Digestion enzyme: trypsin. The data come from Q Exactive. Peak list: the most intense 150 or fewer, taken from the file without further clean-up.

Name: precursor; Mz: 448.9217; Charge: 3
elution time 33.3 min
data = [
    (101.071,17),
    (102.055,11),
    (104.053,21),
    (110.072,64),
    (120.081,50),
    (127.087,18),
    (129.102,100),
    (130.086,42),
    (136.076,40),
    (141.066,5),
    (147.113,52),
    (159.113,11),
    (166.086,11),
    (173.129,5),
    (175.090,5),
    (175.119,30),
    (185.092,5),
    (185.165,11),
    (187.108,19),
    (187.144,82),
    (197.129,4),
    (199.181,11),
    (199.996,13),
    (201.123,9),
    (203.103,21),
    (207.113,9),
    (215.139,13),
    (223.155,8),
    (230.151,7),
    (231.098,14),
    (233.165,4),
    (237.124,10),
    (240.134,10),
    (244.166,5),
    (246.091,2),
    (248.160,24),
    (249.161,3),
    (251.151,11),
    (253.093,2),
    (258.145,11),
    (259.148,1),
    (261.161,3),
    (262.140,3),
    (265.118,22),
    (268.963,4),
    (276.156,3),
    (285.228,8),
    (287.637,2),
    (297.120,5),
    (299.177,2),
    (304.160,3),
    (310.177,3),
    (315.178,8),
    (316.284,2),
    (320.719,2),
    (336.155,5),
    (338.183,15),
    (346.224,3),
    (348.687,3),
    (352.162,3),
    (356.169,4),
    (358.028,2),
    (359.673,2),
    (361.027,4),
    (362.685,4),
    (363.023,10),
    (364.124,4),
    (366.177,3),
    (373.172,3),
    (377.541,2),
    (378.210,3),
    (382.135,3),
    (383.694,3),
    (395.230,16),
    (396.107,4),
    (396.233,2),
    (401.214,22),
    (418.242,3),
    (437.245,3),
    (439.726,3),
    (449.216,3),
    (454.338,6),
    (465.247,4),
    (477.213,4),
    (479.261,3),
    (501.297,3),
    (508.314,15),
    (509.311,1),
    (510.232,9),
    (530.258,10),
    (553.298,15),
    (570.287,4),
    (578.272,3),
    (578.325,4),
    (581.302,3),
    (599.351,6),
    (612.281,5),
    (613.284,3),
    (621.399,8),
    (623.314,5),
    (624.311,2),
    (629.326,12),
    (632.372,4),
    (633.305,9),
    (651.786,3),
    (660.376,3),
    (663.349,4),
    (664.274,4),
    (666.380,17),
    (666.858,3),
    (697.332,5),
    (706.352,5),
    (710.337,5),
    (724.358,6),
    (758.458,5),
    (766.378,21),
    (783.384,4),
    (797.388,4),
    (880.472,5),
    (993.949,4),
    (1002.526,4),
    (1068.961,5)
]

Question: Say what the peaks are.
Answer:
| m/z | ion |
|---|---|
| 147.113 | y1+ +K |
| 248.160 | y2+ +T |
| 395.230 | y3+ +F |
| 508.314 | y4+ +L |
| 621.399 | y5+ +I |
| 758.458 | y6+ +H |
| 437.245 | y7++ +N[+0.9840] |
| 1002.526 | y8+ +E |
| 215.139 | b2+ +TL |
| 724.358 | b6+ |
| 362.685 | b6++ |
| 129.102 | y1-H2O+ |
| 130.086 | y1-NH3+ |
| 230.151 | y2-H2O+ |
| 197.129 | b2-H2O+ |
| 706.352 | b6-H2O+ |
| 187.144 | a2+ |
| 364.124 | int EN[+0.9840]H-H2O |
| 366.177 | int N[+0.9840]HI |
| 373.172 | int KEN[+0.9840] |
| 382.135 | int EN[+0.9840]H |
| 479.261 | int N[+0.9840]HIL |
| 510.232 | int KEN[+0.9840]H |
| 102.055 | imm. E |
| 110.072 | imm. H |
| 120.081 | imm. F |
| 249.161 | y2+ iso1 |
| 396.233 | y3+ iso1 |

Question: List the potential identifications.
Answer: TLKEN[+0.9840]HILFTK
Match probability: 0.95
Other possibilities: -

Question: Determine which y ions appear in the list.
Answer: y1, y2, y3, y4, y5, y6, y7 and y8.

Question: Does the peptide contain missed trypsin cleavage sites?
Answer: 1, located after K3.

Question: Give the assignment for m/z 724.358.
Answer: The peak at m/z 724.358 is b6+: the first 6 residues (TLKENH), charge 1+.